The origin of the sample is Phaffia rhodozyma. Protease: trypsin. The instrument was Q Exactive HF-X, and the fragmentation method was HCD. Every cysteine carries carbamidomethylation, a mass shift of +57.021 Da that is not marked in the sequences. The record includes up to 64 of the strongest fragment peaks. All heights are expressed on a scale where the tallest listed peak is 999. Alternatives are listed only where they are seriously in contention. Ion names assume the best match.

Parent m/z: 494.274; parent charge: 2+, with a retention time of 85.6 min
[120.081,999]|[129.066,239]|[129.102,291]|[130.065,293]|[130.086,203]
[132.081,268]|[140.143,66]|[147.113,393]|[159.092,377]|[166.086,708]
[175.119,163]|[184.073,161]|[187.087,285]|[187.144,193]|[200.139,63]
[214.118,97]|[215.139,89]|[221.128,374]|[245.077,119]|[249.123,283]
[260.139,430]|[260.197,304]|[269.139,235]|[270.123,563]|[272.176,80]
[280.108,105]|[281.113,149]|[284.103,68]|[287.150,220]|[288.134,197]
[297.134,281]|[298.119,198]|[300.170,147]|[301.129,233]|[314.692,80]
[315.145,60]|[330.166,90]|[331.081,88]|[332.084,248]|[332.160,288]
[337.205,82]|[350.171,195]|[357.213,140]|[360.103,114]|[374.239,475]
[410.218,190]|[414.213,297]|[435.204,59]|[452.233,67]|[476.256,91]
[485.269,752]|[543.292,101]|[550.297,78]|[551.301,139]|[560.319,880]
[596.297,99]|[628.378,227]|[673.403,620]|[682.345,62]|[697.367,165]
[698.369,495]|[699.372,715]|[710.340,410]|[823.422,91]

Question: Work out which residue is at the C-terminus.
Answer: K (lysine).

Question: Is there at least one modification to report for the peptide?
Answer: Negative.

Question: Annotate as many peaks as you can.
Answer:
  129.10 y(1)-H2O
  130.09 y(1)-NH3
  147.11 y(1)
  159.09 W immonium
  260.20 y(2)
  287.15 a(2)
  297.13 b(2)-H2O
  298.12 b(2)-NH3
  315.15 b(2)
  337.21 y(5)²⁺
  357.21 y(3)-NH3
  374.24 y(3)
  410.22 b(3)-H2O
  414.21 internal-LWN
  485.27 precursor-H2O²⁺
  543.29 y(4)-NH3
  560.32 y(4)
  596.30 b(4)-H2O
  673.40 y(5)
  710.34 b(5)-H2O
  823.42 b(6)-H2O

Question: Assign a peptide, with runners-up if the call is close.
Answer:
* QWLWNLK [99%]